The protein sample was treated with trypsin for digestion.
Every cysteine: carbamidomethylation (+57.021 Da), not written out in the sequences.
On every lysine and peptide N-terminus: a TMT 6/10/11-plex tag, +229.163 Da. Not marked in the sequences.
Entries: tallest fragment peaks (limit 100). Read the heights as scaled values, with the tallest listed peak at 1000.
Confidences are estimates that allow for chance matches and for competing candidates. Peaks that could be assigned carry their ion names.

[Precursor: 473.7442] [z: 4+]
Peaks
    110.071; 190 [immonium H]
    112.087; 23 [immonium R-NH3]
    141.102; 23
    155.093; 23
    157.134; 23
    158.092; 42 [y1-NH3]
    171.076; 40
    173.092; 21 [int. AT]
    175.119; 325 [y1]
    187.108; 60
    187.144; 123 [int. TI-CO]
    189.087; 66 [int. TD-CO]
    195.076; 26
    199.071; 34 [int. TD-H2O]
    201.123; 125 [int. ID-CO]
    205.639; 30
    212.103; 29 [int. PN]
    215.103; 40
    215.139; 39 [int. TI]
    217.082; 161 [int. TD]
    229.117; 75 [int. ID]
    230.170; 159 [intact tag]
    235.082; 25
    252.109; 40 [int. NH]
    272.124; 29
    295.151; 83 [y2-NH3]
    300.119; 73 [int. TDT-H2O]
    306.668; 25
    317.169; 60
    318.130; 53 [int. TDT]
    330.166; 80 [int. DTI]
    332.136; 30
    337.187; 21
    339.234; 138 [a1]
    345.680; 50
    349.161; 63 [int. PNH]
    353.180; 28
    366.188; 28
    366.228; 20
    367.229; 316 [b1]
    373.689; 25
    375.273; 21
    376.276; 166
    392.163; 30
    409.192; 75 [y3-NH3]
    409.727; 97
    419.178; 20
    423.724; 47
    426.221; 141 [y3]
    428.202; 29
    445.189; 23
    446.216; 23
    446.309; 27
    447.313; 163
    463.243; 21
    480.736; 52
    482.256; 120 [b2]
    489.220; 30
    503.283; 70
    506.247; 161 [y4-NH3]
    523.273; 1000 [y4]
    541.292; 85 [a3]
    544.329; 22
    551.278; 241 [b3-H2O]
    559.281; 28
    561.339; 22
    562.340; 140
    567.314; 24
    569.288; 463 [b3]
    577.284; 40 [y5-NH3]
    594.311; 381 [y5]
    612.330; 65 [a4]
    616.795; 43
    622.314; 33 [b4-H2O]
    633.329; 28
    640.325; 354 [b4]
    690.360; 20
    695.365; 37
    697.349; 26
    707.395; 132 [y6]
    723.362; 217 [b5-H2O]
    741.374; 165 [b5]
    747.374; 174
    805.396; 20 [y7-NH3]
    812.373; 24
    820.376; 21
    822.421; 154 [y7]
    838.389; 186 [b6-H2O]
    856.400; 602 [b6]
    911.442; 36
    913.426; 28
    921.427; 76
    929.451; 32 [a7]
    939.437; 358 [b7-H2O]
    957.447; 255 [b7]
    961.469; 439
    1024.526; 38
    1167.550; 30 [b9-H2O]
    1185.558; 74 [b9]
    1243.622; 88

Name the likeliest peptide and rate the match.
  HDSATDTIDIAPNHR [99%]

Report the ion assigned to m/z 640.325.
m/z 640.325 corresponds to b4, i.e. the first 4 residues (HDSA), charge 1+.

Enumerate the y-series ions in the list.
y1, y3, y4, y5, y6 and y7.